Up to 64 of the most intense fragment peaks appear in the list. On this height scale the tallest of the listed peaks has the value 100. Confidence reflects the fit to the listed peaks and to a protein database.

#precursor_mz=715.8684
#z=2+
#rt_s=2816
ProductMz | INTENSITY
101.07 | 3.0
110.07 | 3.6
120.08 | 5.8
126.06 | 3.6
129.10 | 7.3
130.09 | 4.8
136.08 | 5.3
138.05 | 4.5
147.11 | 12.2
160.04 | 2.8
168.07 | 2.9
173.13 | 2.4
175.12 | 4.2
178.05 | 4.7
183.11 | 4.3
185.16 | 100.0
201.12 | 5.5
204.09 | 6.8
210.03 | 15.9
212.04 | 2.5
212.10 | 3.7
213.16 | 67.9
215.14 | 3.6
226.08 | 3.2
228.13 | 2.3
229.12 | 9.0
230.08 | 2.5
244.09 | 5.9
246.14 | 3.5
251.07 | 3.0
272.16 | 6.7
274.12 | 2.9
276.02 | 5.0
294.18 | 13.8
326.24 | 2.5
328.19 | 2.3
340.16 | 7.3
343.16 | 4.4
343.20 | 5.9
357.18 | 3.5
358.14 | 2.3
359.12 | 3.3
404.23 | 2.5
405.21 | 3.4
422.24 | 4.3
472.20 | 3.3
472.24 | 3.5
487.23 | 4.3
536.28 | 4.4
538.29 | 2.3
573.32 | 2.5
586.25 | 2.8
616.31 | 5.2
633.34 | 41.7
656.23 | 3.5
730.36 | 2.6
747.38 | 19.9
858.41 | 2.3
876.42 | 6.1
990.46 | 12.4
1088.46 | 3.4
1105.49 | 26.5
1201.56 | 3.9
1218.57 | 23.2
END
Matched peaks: {"y1": 147.11, "y2": 294.18, "y3": 422.24, "y4": 536.28, "y5": 633.34, "y6": 747.38, "y7": 876.42, "y8": 990.46, "y9": 1105.49, "y10": 1218.57, "b2": 213.16, "b3": 326.24, "y1-H2O": 129.10, "y1-NH3": 130.09, "y3-H2O": 404.23, "y3-NH3": 405.21, "y5-NH3": 616.31, "y6-NH3": 730.36, "y7-H2O": 858.41, "y9-NH3": 1088.46, "b5-NH3": 538.29, "a2": 185.16, "internal ID-CO": 201.12, "internal NP": 212.10, "internal NE-H2O": 226.08, "internal ID": 229.12, "internal DN": 230.08, "internal NE": 244.09, "internal VID": 328.19, "internal PNQ": 340.16, "internal IDN": 343.16, "internal NEN": 358.14, "internal DNE": 359.12, "internal IDNE": 472.20, "internal PNQF": 487.23, "Q immonium": 101.07, "F immonium": 120.08}
Possible peptides: {"LVIDNENPNQFK": "secure"}
Modified residues: none; Calculated mass: 1429.7201 Da; Mass error: +1.5 ppm; Termini: one end was not made by the enzyme; Residues whose order the peaks leave open: L1-V2

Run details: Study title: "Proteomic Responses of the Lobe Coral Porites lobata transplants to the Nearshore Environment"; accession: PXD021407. Sampled organism(s): Porites lobata. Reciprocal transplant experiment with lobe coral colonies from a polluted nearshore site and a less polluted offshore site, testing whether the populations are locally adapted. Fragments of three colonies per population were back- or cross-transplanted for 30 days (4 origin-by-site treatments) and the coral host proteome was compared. Recorded for this sample: material: coral fragment; extract: host S9 post-mitochondrial protein fraction, tryptic digest. Proteins were proteolysed with trypsin. Recorded with HCD fragmentation (instrument: Q Exactive).